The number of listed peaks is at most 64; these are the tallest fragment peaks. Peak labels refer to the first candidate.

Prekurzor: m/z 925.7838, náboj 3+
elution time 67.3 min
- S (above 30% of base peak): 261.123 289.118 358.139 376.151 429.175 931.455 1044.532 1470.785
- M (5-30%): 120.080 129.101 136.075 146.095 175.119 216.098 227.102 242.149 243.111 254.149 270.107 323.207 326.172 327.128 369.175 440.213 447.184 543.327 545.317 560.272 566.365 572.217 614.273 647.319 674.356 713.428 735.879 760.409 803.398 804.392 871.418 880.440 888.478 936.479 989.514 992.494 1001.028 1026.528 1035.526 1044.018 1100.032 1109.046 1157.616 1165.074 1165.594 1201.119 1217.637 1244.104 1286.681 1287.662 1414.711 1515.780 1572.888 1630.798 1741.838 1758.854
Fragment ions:
ion	m/z
immonium F	120.080
y1-H2O	129.101
SQ internal	216.098
QL internal	242.149
a2	261.123
b2	289.118
b3-H2O	358.139
b3	376.151
b4-H2O	429.175
b4	447.184
y4	545.317
b5	560.272
y5	674.356
y6	803.398
y14-NH3^2	871.418
y7	931.455
y15^2	936.479
y8-H2O	1026.528
y17-NH3^2	1035.526
y17^2	1044.018
y8	1044.532
y18-NH3^2	1100.032
y9	1157.616
y19^2	1165.074
y21^2	1244.104
y10	1286.681
y11	1414.711
y12	1515.780
y13	1630.798
y14-NH3	1741.838
y14	1758.854
Match: [+26.0157]-DFSALESQLQDTQELLQEENRQK
Conf.: very likely
Modifications: an acetaldehyde adduct on the N-terminus
Calculated mass: 2774.3359 Da
Share of listed intensity explained: 61%
Bonds covered: 17 of 22
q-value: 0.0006
Organism: Mus musculus
Neutral mass: 2774.330 Da

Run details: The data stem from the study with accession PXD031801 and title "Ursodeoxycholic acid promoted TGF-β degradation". Taxonomy: Mus musculus. The sample was digested using trypsin. Instrument: Orbitrap Fusion Lumos (fragmentation by HCD).